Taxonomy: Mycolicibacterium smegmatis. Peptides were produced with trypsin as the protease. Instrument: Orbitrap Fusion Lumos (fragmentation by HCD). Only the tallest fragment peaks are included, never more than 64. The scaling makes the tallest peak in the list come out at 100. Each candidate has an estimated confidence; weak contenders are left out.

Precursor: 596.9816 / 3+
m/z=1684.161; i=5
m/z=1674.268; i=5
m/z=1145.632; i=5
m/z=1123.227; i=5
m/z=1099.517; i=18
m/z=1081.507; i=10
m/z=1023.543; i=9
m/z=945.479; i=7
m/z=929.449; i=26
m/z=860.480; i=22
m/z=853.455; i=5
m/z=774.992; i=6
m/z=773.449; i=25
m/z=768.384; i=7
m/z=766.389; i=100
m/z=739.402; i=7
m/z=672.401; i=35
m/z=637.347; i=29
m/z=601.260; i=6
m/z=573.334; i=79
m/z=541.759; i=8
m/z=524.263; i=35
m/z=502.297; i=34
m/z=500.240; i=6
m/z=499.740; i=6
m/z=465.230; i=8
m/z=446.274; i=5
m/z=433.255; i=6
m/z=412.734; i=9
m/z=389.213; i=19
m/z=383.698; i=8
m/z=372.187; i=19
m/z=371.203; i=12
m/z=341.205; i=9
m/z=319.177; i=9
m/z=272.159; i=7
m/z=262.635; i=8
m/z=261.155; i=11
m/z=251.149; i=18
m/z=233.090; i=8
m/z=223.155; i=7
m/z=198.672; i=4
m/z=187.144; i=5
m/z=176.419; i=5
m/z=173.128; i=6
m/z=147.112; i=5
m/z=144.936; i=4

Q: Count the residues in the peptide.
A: Number of residues: 15.

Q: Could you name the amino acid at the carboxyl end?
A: K = lysine.

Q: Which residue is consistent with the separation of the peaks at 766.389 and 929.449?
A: The difference is 163.060, which corresponds to tyrosine (Y), residue mass 163.063.

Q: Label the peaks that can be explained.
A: 147.112 y1 | 261.155 y2 | 389.213 y3 | 502.297 y4 | 573.334 y5 | 672.401 y6 | 773.449 y7 | 860.480 y8 | 1023.543 y9 | 251.149 b2 | 524.263 b4 | 262.635 b4²⁺ | 637.347 b5 | 319.177 b5²⁺ | 766.389 b6 | 383.698 b6²⁺ | 929.449 b7 | 465.230 b7²⁺ | 371.203 y3-H2O | 372.187 y3-NH3 | 499.740 b8-H2O²⁺ | 1099.517 b9-H2O | 223.155 a2 | 272.159 internal TVA | 500.240 b8-H2O²⁺ iso1

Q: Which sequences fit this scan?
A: HLLC(cam)LEYSTVAIQNK - 99%